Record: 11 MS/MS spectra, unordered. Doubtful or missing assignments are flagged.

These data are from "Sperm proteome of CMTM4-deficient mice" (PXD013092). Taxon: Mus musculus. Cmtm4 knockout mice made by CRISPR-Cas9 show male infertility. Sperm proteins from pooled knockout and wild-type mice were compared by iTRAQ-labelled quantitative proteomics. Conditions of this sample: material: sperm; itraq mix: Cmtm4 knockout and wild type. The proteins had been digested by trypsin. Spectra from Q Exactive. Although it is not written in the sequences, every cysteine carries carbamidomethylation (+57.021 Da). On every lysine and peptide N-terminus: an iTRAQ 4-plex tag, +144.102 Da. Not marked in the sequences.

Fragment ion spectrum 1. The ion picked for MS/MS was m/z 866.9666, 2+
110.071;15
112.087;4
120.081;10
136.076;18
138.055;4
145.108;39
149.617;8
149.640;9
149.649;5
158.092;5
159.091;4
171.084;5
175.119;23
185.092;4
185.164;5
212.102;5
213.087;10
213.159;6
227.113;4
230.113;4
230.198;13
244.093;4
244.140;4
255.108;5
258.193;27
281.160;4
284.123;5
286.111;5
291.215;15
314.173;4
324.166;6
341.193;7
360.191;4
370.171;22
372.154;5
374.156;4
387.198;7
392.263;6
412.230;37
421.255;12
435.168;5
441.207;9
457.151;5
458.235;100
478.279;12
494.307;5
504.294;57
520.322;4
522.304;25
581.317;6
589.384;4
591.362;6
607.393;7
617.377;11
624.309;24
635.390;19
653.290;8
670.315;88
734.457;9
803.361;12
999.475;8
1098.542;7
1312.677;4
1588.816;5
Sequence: LYTLVLTDPDAPS(+27.99)R, highly likely
Molecular formula: C75[13C]3H125N18[15N]O25; Intensity explained: 68%; Protein match: Phosphatidylethanolamine-binding protein 1 (Pebp1, P70296); Protein positions: 63-76
Labelled peaks: 112.087 (imm(R-NH3)); 136.076 (imm(Y)); 145.108 (cleaved tag); 158.092 (y1-NH3); 175.119 (y1); 185.092 (internal DP-CO); 185.164 (internal LV-CO); 213.087 (internal DP); 213.159 (internal LV); 230.198 (a1); 258.193 (b1); 284.123 (internal PDA); 370.171 (y3-NH3); 387.198 (y3); 421.255 (b2); 441.207 (y4-NH3); 458.235 (y4); 494.307 (a3); 504.294 (b3-H2O); 522.304 (b3); 607.393 (a4); 617.377 (b4-H2O); 635.390 (b4); 653.290 (y6-NH3); 670.315 (y6); 734.457 (b5); 999.475 (y9); 1098.542 (y10); 1312.677 (y12)

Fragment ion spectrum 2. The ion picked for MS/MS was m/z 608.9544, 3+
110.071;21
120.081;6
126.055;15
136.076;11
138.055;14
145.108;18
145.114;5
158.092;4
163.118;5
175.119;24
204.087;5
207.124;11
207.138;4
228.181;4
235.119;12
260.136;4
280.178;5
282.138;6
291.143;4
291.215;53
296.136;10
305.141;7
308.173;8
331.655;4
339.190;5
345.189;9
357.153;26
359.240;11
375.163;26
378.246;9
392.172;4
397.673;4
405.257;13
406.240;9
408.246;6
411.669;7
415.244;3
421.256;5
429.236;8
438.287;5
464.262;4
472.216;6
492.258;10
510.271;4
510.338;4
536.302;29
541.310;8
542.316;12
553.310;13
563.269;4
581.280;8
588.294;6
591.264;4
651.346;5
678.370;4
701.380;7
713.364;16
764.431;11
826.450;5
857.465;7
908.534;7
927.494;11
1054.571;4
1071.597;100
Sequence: unknown

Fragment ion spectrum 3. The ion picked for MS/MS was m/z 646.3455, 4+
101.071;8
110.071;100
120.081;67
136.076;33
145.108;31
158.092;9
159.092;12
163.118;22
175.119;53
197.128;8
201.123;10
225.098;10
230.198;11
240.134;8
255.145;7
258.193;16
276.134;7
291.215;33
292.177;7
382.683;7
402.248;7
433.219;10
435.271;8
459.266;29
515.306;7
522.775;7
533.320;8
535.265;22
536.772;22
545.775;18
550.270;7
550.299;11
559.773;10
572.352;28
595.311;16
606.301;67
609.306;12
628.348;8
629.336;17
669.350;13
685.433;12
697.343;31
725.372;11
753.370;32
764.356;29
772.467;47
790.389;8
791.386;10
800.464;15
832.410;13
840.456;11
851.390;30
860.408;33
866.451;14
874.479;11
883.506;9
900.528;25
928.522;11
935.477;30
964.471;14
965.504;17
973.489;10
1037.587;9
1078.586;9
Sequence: FENAFLSHVIS(+27.99)QHQSLLGNIR, more likely than not; else FENAFLS(+27.99)HVISQHQSLLGNIR, less likely
These differ only in where the modification sits.
Protein match: ATP synthase F(1) complex subunit alpha, mitochondrial (Atp5f1a, Q03265); Protein positions: 507-527
Labelled peaks, assuming the first: 101.071 (imm(Q)); 110.071 (imm(H)); 120.081 (imm(F)); 145.108 (cleaved tag); 158.092 (y1-NH3); 175.119 (y1); 201.123 (internal LS); 225.098 (internal SH); 292.177 (b1); 402.248 (y3); 459.266 (y4); 535.265 (b3); 536.772 (b8-H2O^2); 545.775 (b8^2); 572.352 (y5); 595.311 (b9^2); 606.301 (b4); 685.433 (y6); 725.372 (a5); 753.370 (b5); 772.467 (y7); 866.451 (b6); 883.506 (y8-NH3); 900.528 (y8); 935.477 (b7-H2O); 1037.587 (y9)

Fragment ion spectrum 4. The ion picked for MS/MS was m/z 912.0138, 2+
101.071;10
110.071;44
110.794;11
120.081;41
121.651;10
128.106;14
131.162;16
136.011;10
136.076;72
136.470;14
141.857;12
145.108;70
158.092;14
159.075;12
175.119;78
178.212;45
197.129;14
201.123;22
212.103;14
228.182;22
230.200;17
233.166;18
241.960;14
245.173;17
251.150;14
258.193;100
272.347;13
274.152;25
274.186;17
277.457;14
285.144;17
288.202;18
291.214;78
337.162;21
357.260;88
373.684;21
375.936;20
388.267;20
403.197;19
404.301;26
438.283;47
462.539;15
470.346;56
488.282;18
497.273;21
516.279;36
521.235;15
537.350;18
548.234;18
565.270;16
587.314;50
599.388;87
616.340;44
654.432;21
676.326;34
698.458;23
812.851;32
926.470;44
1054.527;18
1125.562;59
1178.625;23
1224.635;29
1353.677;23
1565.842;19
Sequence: LVLEVAQHLGES(+27.99)TVR, about even; else LVLEVAQHLGEST(+27.99)VR, less likely
These differ only in where the modification sits.
Protein match: ATP synthase F(1) complex catalytic subunit beta, mitochondrial (Atp5f1b, P56480); Protein positions: 95-109
Labelled peaks, assuming the first: 101.071 (imm(Q)); 110.071 (imm(H)); 145.108 (cleaved tag); 158.092 (y1-NH3); 175.119 (y1); 230.200 (a1); 258.193 (b1); 274.186 (y2); 337.162 (internal AQH); 357.260 (b2); 470.346 (b3); 599.388 (b4); 676.326 (y6); 698.458 (b5); 926.470 (y8); 1054.527 (y9); 1125.562 (y10); 1224.635 (y11); 1353.677 (y12); 1565.842 (y14)

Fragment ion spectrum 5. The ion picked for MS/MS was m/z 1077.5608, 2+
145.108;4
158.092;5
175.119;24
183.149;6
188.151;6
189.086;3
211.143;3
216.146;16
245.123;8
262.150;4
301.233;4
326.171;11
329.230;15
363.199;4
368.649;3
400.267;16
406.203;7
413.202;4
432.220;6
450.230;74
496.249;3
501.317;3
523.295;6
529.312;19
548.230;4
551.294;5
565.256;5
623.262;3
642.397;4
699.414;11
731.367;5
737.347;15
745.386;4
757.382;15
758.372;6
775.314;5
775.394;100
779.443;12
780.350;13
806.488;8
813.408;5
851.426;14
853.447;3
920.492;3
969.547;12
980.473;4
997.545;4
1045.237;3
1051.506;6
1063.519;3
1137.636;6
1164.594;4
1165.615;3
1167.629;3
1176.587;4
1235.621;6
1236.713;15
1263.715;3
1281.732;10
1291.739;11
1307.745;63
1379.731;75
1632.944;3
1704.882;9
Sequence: no peptide assigned

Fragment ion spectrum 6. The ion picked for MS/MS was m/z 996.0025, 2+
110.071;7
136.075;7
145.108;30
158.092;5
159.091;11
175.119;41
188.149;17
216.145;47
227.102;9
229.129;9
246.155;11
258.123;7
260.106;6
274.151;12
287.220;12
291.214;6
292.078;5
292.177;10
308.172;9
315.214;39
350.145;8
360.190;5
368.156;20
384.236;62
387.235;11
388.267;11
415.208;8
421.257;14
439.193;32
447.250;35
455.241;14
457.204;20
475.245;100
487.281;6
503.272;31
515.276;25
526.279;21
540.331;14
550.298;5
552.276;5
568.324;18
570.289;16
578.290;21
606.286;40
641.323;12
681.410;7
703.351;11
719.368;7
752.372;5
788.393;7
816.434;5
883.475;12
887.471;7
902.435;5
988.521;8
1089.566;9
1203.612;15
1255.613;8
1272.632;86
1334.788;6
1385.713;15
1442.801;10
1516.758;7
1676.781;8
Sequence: AVCMLS(-18.01)NTTAIAEAWAR, highly likely
Molecular formula: C83[13C]3H139N24[15N]O25S2; Intensity explained: 62%
Labelled peaks: 145.108 (cleaved tag); 158.092 (y1-NH3); 159.091 (imm(W)); 175.119 (y1); 188.149 (a1); 216.145 (b1); 229.129 (y2-NH3); 246.155 (y2); 258.123 (internal AW); 260.106 (internal VC); 287.220 (a2); 292.078 (internal CM); 315.214 (b2); 415.208 (y3-NH3); 447.250 (a3); 475.245 (b3); 503.272 (y4); 578.290 (a4); 606.286 (b4); 703.351 (y6); 719.368 (b5); 788.393 (b6); 816.434 (y7); 887.471 (y8); 902.435 (b7); 988.521 (y9); 1089.566 (y10); 1203.612 (y11); 1255.613 (y12-NH3); 1272.632 (y12); 1385.713 (y13); 1516.758 (y14); 1676.781 (y15)

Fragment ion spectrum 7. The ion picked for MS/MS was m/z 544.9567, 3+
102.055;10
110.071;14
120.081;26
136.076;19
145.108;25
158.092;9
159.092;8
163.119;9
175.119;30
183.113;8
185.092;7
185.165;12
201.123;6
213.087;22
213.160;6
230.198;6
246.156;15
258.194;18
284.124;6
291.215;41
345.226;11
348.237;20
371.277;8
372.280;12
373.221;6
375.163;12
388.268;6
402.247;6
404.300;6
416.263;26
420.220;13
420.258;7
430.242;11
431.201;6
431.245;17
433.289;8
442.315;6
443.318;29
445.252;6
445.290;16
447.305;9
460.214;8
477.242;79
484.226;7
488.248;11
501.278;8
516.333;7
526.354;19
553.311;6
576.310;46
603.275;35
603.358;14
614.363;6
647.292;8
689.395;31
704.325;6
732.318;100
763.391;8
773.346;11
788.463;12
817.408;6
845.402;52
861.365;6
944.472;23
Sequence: S(+27.99)DIDEIVLVGGSTR, highly likely
Molecular formula: C66[13C]3H117N18[15N]O26; Intensity explained: 50%; Protein match: Endoplasmic reticulum chaperone BiP (Hspa5, P20029); Protein positions: 355-368
Labelled peaks: 102.055 (imm(E)); 145.108 (cleaved tag); 158.092 (y1-NH3); 175.119 (y1); 185.165 (internal IV-CO); 213.160 (internal IV); 375.163 (b2); 420.220 (y4); 460.214 (y5-NH3); 477.242 (y5); 488.248 (b3); 576.310 (y6); 603.275 (b4); 689.395 (y7); 704.325 (a5); 732.318 (b5); 788.463 (y8); 817.408 (a6); 845.402 (b6); 944.472 (b7)

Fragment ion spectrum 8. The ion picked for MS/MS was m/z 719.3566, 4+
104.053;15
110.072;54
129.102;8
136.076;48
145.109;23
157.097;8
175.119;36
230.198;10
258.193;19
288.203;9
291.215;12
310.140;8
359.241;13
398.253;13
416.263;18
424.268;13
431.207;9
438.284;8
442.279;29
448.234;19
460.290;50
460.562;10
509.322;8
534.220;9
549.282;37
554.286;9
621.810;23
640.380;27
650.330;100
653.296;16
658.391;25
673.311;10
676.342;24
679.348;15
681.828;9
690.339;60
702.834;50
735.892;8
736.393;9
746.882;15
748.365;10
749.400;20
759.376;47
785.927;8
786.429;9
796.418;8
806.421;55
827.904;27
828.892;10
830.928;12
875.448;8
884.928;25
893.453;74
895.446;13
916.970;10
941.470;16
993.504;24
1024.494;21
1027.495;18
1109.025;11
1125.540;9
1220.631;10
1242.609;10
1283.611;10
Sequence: unidentified

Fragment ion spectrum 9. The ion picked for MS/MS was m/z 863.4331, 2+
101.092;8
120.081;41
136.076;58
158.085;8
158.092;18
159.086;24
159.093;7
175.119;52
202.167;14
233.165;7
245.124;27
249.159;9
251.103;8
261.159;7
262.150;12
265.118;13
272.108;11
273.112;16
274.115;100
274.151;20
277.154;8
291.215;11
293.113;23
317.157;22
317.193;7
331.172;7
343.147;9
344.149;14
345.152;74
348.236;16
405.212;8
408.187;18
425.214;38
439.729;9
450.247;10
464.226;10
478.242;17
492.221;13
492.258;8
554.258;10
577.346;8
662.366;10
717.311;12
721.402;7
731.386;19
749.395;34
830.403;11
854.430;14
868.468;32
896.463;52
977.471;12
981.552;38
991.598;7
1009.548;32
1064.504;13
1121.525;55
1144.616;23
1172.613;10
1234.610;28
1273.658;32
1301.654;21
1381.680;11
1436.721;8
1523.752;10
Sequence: unidentified

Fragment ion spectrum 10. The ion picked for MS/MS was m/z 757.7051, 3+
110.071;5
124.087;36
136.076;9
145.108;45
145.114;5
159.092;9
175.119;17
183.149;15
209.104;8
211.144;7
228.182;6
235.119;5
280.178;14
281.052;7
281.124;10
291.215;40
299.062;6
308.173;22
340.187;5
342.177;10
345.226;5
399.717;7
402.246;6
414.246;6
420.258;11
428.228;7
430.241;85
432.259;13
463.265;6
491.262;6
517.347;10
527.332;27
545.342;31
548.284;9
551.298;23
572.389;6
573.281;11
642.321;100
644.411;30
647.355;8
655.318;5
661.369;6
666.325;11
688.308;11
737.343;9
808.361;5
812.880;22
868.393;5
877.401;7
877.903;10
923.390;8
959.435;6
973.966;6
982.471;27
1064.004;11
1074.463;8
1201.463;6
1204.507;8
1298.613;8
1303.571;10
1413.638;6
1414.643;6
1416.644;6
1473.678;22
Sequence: YPIEHGIITNWDDMEK and a sodium ion in place of a proton (+21.982 Da), position not fixed by the fragments, highly likely
Labelled peaks: 110.071 (imm(H)); 136.076 (imm(Y)); 145.108 (cleaved tag); 159.092 (imm(W)); 280.178 (a1); 291.215 (y1); 308.173 (b1); 340.187 (internal PIE); 402.246 (y2-H2O); 420.258 (y2); 551.298 (y3); 647.355 (b4); 655.318 (y15^3); 666.325 (y4); 812.880 (y12^2); 868.393 (y13-H2O^2); 877.401 (y13^2); 877.903 (y13^2+i); 973.966 (y15-NH3^2); 982.471 (y15^2); 1204.507 (y8); 1413.638 (y10-NH3); 1414.643 (y10-NH3+i)

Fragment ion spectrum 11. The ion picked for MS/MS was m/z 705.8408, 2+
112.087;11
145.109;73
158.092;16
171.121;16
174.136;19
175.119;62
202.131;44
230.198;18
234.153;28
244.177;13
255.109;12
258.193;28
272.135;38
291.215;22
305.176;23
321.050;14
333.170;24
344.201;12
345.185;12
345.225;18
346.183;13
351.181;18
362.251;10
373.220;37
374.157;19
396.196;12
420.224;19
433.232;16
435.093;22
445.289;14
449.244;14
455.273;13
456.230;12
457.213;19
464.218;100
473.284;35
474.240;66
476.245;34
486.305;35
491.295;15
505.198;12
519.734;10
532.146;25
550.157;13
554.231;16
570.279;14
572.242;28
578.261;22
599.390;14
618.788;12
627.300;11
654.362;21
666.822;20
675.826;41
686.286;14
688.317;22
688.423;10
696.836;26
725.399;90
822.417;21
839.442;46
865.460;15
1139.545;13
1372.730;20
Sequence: VEIIANDQGNR plus a calcium ion in place of two protons (+37.947 Da), site not determined, highly likely
Labelled peaks: 112.087 (imm(R-NH3)); 145.109 (cleaved tag); 158.092 (y1-NH3); 175.119 (y1); 244.177 (b1); 272.135 (y2-NH3); 345.225 (a2); 346.183 (y3); 373.220 (b2); 456.230 (y4-H2O); 457.213 (y4-NH3); 474.240 (y4); 486.305 (b3); 519.734 (y9^2); 599.390 (b4); 696.836 (precursor-H2O^2)